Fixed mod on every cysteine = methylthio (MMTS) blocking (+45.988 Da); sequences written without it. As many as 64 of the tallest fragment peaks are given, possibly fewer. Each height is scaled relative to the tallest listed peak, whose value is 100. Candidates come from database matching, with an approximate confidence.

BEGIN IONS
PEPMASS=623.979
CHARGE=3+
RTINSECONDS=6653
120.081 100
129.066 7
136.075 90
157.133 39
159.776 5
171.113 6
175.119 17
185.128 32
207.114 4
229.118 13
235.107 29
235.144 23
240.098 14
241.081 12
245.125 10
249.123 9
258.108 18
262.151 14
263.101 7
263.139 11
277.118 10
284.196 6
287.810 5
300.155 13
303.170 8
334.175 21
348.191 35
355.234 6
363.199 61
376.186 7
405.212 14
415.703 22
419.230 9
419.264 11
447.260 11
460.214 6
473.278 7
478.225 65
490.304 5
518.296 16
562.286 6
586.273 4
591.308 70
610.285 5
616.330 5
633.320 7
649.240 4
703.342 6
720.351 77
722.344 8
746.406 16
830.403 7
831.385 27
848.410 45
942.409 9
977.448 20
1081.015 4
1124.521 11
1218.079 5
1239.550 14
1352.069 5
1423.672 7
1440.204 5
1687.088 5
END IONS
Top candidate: LAYVALDFEQELDTSR
Conf.: confident, 99%
Modified residues: none
Elemental formula: C83H128N20O29
Calculated mass: 1868.9156 Da
Measured neutral mass: 1868.915 Da
Stretches of unproven order: L1-A2
Fragment ions:
y1 175.119
y2 262.151
y3 363.199
y4 478.225
y5 591.308
y6 720.351
y7 848.410
y8 977.448
y9 1124.521
y10 1239.550
y12 1423.672
b2 185.128
b3 348.191
b4 447.260
b5 518.296
b7 746.406
y2-NH3 245.125
y4-H2O 460.214
y7-H2O 830.403
y7-NH3 831.385
y7-H2O 2+ 415.703
a2 157.133
a4 419.264
a5 490.304
internal VA 171.113
internal AY-CO 207.114
internal LD 229.118
internal AY 235.107
internal YV-CO 235.144
internal EQ-H2O 240.098
internal FE-CO 249.123
internal EQ 258.108
internal DF 263.101
internal YV 263.139
internal FE 277.118
internal VAL 284.196
internal ALD 300.155
internal AYV 334.175
internal LDF 376.186
internal AYVA 405.212
imm(F) 120.081
imm(Y) 136.075

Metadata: Source species: Marchantia polymorpha. The digesting enzyme was trypsin. Instrument and fragmentation method: Orbitrap Exploris 480, HCD.